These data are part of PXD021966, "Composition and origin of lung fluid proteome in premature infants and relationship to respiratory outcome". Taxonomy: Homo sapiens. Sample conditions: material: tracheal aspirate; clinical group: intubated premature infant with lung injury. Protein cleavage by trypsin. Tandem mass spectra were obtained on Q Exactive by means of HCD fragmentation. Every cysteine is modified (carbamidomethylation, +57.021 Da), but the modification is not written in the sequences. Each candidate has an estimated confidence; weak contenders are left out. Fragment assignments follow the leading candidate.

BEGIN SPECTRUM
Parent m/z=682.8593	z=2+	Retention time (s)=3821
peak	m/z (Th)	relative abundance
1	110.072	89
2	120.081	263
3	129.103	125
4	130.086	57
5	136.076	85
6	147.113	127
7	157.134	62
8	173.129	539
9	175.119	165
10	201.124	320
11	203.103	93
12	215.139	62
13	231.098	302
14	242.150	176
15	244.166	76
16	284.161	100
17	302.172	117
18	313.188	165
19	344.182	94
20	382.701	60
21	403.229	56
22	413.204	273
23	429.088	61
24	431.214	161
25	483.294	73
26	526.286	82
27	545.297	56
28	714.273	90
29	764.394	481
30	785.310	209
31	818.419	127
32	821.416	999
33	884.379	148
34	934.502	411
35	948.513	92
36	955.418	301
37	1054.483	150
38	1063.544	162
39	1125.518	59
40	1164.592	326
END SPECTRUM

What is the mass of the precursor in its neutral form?
Result 1363.704 Da; calc: (m/z − 1.00728) × 2.

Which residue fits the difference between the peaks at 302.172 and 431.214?
gap=129.042; residue=glutamate (E); residue mass=129.043

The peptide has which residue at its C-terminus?
Arginine (R)

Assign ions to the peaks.
175.119 = y1 +R, 403.229 = y3 +LD, 764.394 = y6 +PYT, 382.701 = y6^2, 821.416 = y7 +G, 934.502 = y8 +L, 1063.544 = y9 +E, 1164.592 = y10 +T, 201.124 = b2 +SI, 302.172 = b3 +T, 431.214 = b4 +E, 284.161 = b3-H2O, 413.204 = b4-H2O, 526.286 = b5-H2O, 173.129 = a2, 203.103 = internal TE-CO, 215.139 = internal IT, 231.098 = internal TE, 344.182 = internal ITE, 136.076 = imm Y

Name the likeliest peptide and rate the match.
SITELGPYTLDR (confident)